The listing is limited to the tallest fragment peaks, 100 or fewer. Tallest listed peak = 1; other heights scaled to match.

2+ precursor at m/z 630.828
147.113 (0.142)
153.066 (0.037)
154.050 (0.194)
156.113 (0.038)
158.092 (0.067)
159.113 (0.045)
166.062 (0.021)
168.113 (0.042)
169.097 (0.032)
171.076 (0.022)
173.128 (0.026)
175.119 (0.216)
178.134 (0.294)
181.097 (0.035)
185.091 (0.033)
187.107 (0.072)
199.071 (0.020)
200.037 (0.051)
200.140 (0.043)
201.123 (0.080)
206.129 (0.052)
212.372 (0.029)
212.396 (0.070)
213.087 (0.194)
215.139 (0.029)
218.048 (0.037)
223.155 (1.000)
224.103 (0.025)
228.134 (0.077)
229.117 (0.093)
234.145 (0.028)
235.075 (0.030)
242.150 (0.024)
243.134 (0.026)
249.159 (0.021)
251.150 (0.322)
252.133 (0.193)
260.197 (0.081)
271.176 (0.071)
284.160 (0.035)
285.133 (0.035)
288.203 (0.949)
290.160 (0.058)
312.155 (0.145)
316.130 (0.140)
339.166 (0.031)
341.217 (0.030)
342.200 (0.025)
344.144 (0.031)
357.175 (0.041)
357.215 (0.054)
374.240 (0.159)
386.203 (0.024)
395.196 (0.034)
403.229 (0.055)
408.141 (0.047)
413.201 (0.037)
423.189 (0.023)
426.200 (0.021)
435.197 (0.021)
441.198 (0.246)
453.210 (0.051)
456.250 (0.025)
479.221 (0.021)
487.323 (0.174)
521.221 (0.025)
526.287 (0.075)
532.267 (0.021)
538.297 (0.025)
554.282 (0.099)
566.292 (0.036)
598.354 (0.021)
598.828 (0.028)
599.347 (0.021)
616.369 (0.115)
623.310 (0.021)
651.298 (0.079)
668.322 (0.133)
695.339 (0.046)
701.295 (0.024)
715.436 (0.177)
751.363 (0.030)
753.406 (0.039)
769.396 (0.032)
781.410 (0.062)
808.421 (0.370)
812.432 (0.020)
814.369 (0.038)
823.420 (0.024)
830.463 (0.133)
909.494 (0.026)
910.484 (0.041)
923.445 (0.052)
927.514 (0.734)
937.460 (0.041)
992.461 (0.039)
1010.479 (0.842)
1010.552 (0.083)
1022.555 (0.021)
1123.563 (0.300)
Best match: VSM(ox)PDVELNLK, 99%
Modified residues: oxidation on M3; Elemental formula: C54H93N13O19S; Calculated mass: 1259.6431 Da; Matched intensity: 30%; Backbone bonds with an ion: 9 of 10; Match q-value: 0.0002; Protein match: Neuroblast differentiation-associated protein AHNAK (AHNAK, Q09666); Position in protein: 3415-3425; Order taken from the database: V1-S2
Peak labels:
147.113	y1
159.113	a2
169.097	b2-18
187.107	b2
260.197	y2
312.155	internal-PDV
316.130	b3-18
339.166	internal-ELN-18
341.217	internal-LNL
342.200	internal-VEL
344.144	internal-DVE
357.175	internal-ELN
357.215	y3-17
374.240	y3
441.198	internal-PDVE
487.323	y4
554.282	internal-PDVEL
598.354	y5-18
598.828	p-64(2+)
616.369	y5
668.322	internal-PDVELN
715.436	y6
823.420	b8-64
830.463	y7
910.484	y8-17
927.514	y8
937.460	b9-64
1010.552	y9-64

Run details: Organism(s): Homo sapiens. Proteolysis was carried out with trypsin. Spectrometer: Q Exactive HF. Charge deconvolution was applied to those fragments whose charge was readable.